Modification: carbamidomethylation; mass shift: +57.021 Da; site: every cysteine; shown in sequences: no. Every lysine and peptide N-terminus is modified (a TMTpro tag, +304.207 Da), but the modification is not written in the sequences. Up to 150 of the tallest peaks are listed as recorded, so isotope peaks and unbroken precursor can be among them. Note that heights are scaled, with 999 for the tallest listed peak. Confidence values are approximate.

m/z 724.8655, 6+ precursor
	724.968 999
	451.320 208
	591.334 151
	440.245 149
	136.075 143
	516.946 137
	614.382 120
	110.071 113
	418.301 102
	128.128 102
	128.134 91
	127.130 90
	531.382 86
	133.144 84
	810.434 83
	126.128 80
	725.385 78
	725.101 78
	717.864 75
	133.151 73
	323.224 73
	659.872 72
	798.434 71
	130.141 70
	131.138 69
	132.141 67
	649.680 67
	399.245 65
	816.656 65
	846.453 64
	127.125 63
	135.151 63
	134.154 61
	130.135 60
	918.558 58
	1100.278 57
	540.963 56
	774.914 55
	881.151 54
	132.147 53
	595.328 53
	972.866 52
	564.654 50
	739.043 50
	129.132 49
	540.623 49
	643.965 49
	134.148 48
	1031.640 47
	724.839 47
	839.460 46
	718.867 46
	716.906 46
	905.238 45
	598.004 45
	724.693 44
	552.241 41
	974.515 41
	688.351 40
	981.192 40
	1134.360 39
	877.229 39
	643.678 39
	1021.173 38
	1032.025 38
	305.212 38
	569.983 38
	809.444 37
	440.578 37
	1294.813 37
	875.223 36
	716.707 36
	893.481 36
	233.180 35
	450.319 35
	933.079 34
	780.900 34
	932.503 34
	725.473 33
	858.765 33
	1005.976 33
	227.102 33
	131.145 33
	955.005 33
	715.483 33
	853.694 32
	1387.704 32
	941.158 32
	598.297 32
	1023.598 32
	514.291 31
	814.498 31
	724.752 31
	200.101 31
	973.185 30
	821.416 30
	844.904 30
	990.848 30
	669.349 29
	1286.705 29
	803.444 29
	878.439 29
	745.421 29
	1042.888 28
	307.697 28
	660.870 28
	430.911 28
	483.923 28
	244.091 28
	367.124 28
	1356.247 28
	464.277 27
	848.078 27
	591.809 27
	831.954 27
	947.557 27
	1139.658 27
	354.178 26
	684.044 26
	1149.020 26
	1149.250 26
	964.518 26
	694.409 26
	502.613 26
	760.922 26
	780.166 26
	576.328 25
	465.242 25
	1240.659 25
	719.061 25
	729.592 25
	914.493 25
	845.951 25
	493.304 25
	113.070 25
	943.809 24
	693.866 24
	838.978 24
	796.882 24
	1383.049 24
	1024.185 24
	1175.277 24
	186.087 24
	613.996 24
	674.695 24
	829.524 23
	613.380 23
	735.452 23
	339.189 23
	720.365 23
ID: KEDAEHMVAAQQDTLDADIHIETEDQGMYK
Probability: 0.90
Mods: only the fixed ones
Theoretical neutral mass: 4343.1508 Da
Explained intensity: 35%
Backbone bonds with an ion: 11 of 29
Protein: Brefeldin A-inhibited guanine nucleotide-exchange protein 2 (ARFGEF2, Q9Y6D5)
Position in protein: 1575-1604
Protein's organism: Homo sapiens
Precursor neutral mass: 4343.149 Da
Residues the ladder does not order: K1-E5, D13-A17, D18-G27
Fragment assignments: 110.071 -> imm H, 126.128 -> tag reporter, 127.125 -> tag reporter, 127.130 -> tag reporter, 128.128 -> tag reporter, 128.134 -> tag reporter, 129.132 -> tag reporter, 130.135 -> tag reporter, 130.141 -> tag reporter, 131.138 -> tag reporter, 131.145 -> tag reporter, 132.141 -> tag reporter, 132.147 -> tag reporter, 133.144 -> tag reporter, 133.151 -> tag reporter, 134.148 -> tag reporter, 134.154 -> tag reporter, 135.151 -> tag reporter, 136.075 -> imm Y, 305.212 -> intact tag, 307.697 -> y2^2, 440.245 -> b6^3, 440.578 -> b6^3+i, 451.320 -> y1, 483.923 -> b7^3, 516.946 -> b8^3, 540.623 -> b9^3, 540.963 -> b9^3+i, 591.334 -> b5^2, 614.382 -> y2, 649.680 -> b12^3, 659.872 -> b6^2, 745.421 -> y3, 774.914 -> b8^2, 810.434 -> b9^2, 821.416 -> b17^3, 845.951 -> b10^2

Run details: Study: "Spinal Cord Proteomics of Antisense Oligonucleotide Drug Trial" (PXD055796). Taxon: Homo sapiens. Conditions of this sample: run type: fraction series; material: spinal cord tissue; extract: high-pH reversed-phase peptide fraction; fraction: 54. Digestion protease: trypsin. The fragmentation method was HCD, and the measurements were made on Orbitrap Astral.